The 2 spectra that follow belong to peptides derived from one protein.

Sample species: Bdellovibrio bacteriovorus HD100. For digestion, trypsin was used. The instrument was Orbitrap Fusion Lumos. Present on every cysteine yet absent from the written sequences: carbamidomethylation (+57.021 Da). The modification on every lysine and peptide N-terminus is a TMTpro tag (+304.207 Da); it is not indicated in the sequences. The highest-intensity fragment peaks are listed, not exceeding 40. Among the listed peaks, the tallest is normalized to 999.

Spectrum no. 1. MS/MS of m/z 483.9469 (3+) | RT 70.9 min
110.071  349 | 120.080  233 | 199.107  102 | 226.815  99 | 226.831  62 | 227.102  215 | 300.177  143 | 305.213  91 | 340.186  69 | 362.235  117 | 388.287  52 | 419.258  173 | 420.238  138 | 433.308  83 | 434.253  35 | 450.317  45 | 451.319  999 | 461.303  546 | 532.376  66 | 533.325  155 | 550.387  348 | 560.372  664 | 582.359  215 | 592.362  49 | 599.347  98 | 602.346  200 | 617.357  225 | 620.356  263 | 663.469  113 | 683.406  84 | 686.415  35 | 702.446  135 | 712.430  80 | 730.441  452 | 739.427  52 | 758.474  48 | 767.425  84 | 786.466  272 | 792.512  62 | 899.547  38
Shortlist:
1) DLSFTMK [99%]
Identified fragments:
110.071  349 unassigned | 120.080  233 F immonium | 199.107  102 unassigned | 226.815  99 unassigned | 226.831  62 unassigned | 227.102  215 unassigned | 300.177  143 unassigned | 305.213  91 intact tag | 340.186  69 unassigned | 362.235  117 unassigned | 388.287  52 unassigned | 419.258  173 unassigned | 420.238  138 b1 | 433.308  83 y1-H2O | 434.253  35 unassigned | 450.317  45 unassigned | 451.319  999 y1 | 461.303  546 unassigned | 532.376  66 unassigned | 533.325  155 b2 | 550.387  348 unassigned | 560.372  664 unassigned | 582.359  215 y2 | 592.362  49 a3 | 599.347  98 unassigned | 602.346  200 b3-H2O | 617.357  225 unassigned | 620.356  263 b3 | 663.469  113 unassigned | 683.406  84 y3 | 686.415  35 unassigned | 702.446  135 unassigned | 712.430  80 unassigned | 730.441  452 unassigned | 739.427  52 a4 | 758.474  48 unassigned | 767.425  84 b4 | 786.466  272 unassigned | 792.512  62 unassigned | 899.547  38 unassigned

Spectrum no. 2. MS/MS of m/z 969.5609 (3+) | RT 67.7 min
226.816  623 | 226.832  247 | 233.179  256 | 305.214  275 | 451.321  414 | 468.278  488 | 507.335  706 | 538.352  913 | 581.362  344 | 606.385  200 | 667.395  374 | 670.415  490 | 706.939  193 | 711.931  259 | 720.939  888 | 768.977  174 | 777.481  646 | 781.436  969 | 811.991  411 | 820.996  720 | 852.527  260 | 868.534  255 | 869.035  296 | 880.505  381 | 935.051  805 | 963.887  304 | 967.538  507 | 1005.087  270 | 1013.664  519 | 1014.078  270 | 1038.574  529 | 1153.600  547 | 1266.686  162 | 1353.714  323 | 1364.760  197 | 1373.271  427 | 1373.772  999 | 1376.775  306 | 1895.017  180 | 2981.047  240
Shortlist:
1) YIKPTQTISIDASVNESK [99%]
Identified fragments:
226.816  623 unassigned | 226.832  247 unassigned | 233.179  256 unassigned | 305.214  275 intact tag | 451.321  414 y1 | 468.278  488 b1 | 507.335  706 b3 2+ | 538.352  913 y2 | 581.362  344 b2 | 606.385  200 b5 2+ | 667.395  374 y3 | 670.415  490 b6 2+ | 706.939  193 unassigned | 711.931  259 b7-H2O 2+ | 720.939  888 b7 2+ | 768.977  174 unassigned | 777.481  646 b8 2+ | 781.436  969 y4 | 811.991  411 b9-H2O 2+ | 820.996  720 b9 2+ | 852.527  260 unassigned | 868.534  255 b10-H2O 2+ | 869.035  296 b10-H2O 2+ M+1 | 880.505  381 y5 | 935.051  805 b11 2+ | 963.887  304 parent-NH3 3+ | 967.538  507 y6 | 1005.087  270 b13-H2O 2+ | 1013.664  519 b3 | 1014.078  270 b13 2+ | 1038.574  529 y7 | 1153.600  547 y8 | 1266.686  162 y9 | 1353.714  323 y10 | 1364.760  197 unassigned | 1373.271  427 unassigned | 1373.772  999 unassigned | 1376.775  306 unassigned | 1895.017  180 unassigned | 2981.047  240 unassigned

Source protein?
Putative N6-adenine-specific DNA methylase (Bd0946, Q6MPB2).

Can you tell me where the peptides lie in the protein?
YIKPTQTISIDASVNESK (84-101), DLSFTMK (322-328).

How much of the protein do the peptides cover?
7% (25 of 374 residues).